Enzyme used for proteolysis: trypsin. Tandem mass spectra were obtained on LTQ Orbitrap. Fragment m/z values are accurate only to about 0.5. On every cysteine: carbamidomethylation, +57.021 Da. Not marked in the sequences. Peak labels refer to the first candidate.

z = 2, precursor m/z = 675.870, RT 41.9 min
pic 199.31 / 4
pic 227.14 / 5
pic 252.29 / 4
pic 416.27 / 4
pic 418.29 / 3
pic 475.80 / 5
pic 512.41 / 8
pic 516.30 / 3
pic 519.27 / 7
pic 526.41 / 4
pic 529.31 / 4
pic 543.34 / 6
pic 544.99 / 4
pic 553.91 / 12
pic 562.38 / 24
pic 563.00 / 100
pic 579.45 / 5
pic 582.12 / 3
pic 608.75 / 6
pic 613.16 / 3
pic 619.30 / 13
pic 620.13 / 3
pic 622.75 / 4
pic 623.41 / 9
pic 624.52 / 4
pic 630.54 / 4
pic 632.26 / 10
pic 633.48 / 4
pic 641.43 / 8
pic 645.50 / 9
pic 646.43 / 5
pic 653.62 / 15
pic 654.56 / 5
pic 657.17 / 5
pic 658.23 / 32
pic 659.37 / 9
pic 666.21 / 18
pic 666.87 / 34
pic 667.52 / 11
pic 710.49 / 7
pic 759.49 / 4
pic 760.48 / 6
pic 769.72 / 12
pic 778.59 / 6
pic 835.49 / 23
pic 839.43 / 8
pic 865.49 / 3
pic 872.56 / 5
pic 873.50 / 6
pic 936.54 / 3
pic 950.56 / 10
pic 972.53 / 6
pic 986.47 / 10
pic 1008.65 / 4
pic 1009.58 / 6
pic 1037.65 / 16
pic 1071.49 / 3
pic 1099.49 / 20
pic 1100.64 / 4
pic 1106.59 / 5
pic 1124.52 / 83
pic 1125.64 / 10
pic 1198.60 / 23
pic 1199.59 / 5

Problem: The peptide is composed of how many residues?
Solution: The peptide is 12 residues long.

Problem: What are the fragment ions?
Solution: 252.29 y2; 512.41 y4; 641.43 y5; 778.59 y6; 835.49 y7; 418.29 y7²⁺; 950.56 y8; 475.80 y8²⁺; 1037.65 y9; 519.27 y9²⁺; 1124.52 y10; 563.00 y10²⁺; 619.30 y11²⁺; 227.14 b2; 516.30 b5; 710.49 b7; 839.43 b8; 986.47 b9; 1099.49 b10; 1198.60 b11; 623.41 y5-H2O; 760.48 y6-H2O; 1106.59 y10-H2O; 553.91 y10-H2O²⁺; 199.31 a2; 666.87 p-H2O²⁺; 624.52 y5-H2O isotope; 1100.64 b10 isotope; 1125.64 y10 isotope; 1199.59 b11 isotope

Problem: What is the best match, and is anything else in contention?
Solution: {"LISSDGHEFIVK(+6.02)": "very strong"}